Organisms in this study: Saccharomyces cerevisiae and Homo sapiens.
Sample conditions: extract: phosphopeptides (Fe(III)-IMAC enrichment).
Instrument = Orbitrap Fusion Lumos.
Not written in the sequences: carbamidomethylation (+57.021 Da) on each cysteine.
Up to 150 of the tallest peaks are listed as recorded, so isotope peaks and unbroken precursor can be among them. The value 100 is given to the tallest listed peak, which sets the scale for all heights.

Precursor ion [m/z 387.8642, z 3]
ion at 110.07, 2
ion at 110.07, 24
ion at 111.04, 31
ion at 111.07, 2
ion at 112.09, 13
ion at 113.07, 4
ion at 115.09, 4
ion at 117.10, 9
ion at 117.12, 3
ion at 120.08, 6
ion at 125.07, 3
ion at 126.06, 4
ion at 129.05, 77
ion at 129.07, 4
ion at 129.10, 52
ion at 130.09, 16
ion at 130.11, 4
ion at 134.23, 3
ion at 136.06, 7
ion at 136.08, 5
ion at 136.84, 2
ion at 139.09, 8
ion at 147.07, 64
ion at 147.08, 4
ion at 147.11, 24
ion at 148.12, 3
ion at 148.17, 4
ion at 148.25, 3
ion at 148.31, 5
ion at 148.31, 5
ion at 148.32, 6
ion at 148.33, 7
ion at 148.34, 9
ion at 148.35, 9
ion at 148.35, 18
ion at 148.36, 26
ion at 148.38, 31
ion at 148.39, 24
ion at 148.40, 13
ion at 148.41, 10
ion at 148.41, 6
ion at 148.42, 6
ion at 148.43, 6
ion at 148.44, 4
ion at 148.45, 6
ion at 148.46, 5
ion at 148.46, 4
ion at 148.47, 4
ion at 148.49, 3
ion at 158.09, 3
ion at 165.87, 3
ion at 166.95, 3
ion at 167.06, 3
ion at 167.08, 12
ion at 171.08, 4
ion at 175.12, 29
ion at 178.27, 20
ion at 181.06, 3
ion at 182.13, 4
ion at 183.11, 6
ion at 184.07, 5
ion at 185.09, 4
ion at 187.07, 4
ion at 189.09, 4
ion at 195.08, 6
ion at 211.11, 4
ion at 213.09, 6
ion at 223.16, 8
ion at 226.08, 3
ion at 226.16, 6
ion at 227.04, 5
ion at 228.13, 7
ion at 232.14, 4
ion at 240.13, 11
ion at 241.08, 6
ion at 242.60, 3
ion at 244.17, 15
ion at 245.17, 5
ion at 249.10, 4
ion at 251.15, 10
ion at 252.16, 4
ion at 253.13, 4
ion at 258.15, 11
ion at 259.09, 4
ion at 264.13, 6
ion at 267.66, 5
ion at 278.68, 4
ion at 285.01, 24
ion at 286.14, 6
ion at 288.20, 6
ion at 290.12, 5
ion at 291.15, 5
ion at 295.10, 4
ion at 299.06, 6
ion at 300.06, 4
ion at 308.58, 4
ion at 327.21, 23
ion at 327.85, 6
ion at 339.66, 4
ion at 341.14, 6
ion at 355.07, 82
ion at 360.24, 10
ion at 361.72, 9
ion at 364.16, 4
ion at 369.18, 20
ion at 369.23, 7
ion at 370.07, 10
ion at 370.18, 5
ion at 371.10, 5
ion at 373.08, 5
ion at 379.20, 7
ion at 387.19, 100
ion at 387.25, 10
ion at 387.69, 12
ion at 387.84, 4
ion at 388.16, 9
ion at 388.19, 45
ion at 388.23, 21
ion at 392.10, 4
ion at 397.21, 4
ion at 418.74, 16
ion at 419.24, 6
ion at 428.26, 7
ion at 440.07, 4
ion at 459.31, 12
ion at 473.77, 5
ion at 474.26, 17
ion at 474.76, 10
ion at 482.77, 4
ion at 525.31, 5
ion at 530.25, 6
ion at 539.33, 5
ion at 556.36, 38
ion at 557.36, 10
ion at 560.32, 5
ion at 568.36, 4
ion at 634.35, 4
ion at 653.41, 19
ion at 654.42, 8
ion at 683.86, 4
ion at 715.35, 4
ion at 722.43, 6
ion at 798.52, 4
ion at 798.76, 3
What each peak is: 147.11 (y1), 360.24 (y3), 459.31 (y4), 556.36 (y5), 278.68 (y5 2+), 653.41 (y6), 327.21 (y6 2+), 228.13 (b2), 129.10 (y1-H2O), 130.09 (y1-NH3), 539.33 (y5-NH3), 722.43 (y7-H3PO4), 361.72 (y7-H3PO4 2+), 418.74 (y8-H3PO4 2+), 482.77 (y9-H3PO4 2+), 211.11 (b2-NH3), 112.09 (Imm-R-NH3), 130.11 (y1-H2O isotope), 148.12 (y1 isotope), 419.24 (y8-H3PO4 2+ isotope), 557.36 (y5 isotope), 654.42 (y6 isotope)
Rank 1: VQNS[+79.9663]PPVGRK (confidence 0.99)
Modified residues: phosphorylation on S4 | Elemental formula: C46H81N16O17P | Calculated monoisotopic mass: 1160.5703 Da | Cleavages seen: 6 of 9 | Observed mass: 1160.571 Da